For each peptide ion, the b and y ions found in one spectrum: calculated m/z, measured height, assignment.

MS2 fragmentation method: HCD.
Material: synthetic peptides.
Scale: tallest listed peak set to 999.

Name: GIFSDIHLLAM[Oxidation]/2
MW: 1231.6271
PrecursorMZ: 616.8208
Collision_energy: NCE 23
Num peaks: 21
166.053 579 y1
171.113 270 b2
237.090 859 y2
318.181 190 b3
350.174 60 y3
405.213 60 b4
463.258 40 y4
520.240 40 b5
531.768 999 y9(2+)
534.298 20 b10(2+)
588.310 10 y10(2+)
600.317 100 y5
633.324 30 b6
713.401 100 y6
770.383 30 b7
828.428 140 y7
883.467 70 b8
915.460 360 y8
996.551 390 b9
1062.529 430 y9
1067.588 270 b10

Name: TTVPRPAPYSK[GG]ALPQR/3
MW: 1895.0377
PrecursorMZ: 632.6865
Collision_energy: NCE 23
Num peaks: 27
175.119 30 y1
203.103 100 b2
302.171 30 b3
400.230 390 y3
410.737 20 b8(2+)
413.748 50 y6(2+)
457.264 120 y7(2+)
492.269 20 b9(2+)
513.314 160 y4
535.785 20 b10(2+)
555.325 30 b5
584.352 230 y5
587.322 80 y9(2+)
656.854 80 b11(2+)
671.367 20 y11(2+)
692.373 120 b12(2+)
723.415 90 b7
748.915 290 b13(2+)
749.418 180 y12(2+)
797.944 999 y13(2+)
826.489 40 y6
847.478 320 y14(2+)
898.002 40 y15(2+)
913.521 70 y7
983.531 140 b9
1070.563 50 b10
1076.585 20 y8

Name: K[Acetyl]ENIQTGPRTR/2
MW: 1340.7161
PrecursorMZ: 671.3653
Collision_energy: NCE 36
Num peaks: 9
175.119 749 y1
276.167 190 y2
300.155 999 b2
414.198 789 b3
521.791 819 y9(2+)
527.282 280 b4
586.342 170 y5
756.389 210 b6
815.448 240 y7

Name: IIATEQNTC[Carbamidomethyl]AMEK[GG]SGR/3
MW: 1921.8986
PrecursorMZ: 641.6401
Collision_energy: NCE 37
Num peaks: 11
175.119 440 y1
227.175 689 b2
232.140 330 y2
319.172 669 y3
561.310 839 y4
690.353 859 y5
821.393 989 y6
892.431 929 y7
1052.461 999 y8
1153.509 839 y9
1267.552 749 y10

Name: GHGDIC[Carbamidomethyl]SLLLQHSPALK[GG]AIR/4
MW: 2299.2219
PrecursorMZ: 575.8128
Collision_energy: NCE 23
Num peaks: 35
175.119 70 y1
195.088 50 b2
288.203 50 y2
301.193 50 y4(2+)
320.629 30 b6(2+)
357.735 100 y5(2+)
359.240 120 y3
364.145 70 b7(2+)
420.687 130 b8(2+)
441.780 40 y7(2+)
449.933 40 y11(3+)
477.229 140 b9(2+)
480.220 80 b5
487.628 170 y12(3+)
525.323 80 y13(3+)
533.771 50 b10(2+)
553.825 100 y9(2+)
554.333 90 y14(3+)
601.378 160 y4
607.677 60 y15(3+)
617.854 240 y10(2+)
640.251 30 b6
648.004 50 b17(3+)
674.396 849 y11(2+)
702.721 110 y18(3+)
709.846 40 b13(2+)
727.283 270 b7
730.938 999 y12(2+)
787.480 170 y13(2+)
793.891 270 b15(2+)
830.996 290 y14(2+)
840.367 240 b8
850.433 130 b16(2+)
882.552 60 y7
953.451 110 b9

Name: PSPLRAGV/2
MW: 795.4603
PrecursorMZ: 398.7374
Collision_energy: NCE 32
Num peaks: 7
185.092 180 b2
306.695 270 y6(2+)
350.211 40 y7(2+)
402.246 60 y4
515.330 170 y5
612.383 999 y6
699.415 509 y7

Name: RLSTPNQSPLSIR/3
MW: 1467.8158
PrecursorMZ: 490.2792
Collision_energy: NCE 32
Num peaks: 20
175.119 80 y1
270.192 30 b2
278.166 40 b5(2+)
288.203 30 y2
293.190 210 y5(2+)
335.188 100 b6(2+)
336.706 20 y6(2+)
357.224 40 b3
375.235 160 y3
399.217 100 b7(2+)
442.733 50 b8(2+)
458.272 719 b4
488.319 140 y4
585.372 999 y5
669.368 240 b6
672.404 260 y6
797.426 70 b7
800.462 60 y7
884.458 30 b8
914.505 20 y8

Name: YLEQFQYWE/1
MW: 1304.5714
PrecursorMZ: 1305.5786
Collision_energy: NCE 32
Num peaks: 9
277.155 999 b2
334.140 360 y2
406.197 629 b3
497.203 130 y3
534.256 609 b4
625.262 130 y4
681.324 559 b5
809.383 200 b6
972.446 110 b7

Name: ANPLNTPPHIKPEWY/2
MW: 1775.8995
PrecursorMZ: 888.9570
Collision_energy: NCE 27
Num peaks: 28
182.081 10 y1
186.087 200 b2
283.140 200 b3
368.160 150 y2
396.224 110 b4
510.267 70 b5
583.803 70 y9(2+)
594.256 320 y4
611.315 190 b6
691.349 50 y11(2+)
705.380 20 b13(2+)
722.351 210 y5
747.891 20 y12(2+)
796.417 999 y13(2+)
798.420 60 b14(2+)
835.435 50 y6
853.438 50 y14(2+)
942.479 40 b9
972.494 90 y7
1055.563 70 b10
1069.547 90 y8
1166.599 719 y9
1183.658 130 b11
1267.647 170 y10
1381.690 180 y11
1409.754 30 b13
1494.774 30 y12
1591.827 30 y13